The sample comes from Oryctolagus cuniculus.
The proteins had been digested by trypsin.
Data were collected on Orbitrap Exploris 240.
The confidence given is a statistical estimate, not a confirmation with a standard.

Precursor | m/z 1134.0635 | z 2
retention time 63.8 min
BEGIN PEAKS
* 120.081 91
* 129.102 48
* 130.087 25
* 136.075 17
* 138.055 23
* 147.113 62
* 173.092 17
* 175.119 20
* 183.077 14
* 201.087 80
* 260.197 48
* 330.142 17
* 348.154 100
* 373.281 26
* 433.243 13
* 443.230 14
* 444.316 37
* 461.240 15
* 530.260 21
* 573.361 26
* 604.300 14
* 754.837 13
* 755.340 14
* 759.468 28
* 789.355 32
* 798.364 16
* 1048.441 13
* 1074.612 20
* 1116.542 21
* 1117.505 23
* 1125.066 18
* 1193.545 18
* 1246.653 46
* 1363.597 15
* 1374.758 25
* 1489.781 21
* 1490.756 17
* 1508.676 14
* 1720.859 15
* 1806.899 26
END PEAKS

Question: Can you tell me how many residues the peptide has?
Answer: Peptide length = 21 residues.

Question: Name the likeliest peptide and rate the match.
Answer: EAFLSTEDKGDSLDSVEALIK
Reliability: 0.99
Could also be: none

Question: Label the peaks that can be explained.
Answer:
ion	m/z
b3	348.15
immonium F	120.08
b2	201.09
y1	147.11
y2	260.20
y1-18	129.10
y12	1246.65
y4	444.32
b15-18^2	789.36
y7	759.47
y17	1806.90
y5	573.36
y3	373.28
y1-17	130.09
y13	1374.76
b5-18	530.26
y14	1489.78
y10	1074.61
b11	1193.55
p-18^2	1125.07
b3-18	330.14
a2	173.09
b15^2	798.36
b4	461.24
b4-18	443.23
b2-18	183.08
b14	1508.68
b14^2 iso1	755.34
a4	433.24
b14^2	754.84

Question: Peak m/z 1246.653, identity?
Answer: The signal at m/z 1246.653 is annotated y12: the last 12 residues (GDSLDSVEALIK), charge 1+.

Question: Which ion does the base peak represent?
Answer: The ion b3 gives the peak at m/z 348.154; it corresponds to the first 3 residues (EAF), charge 1+.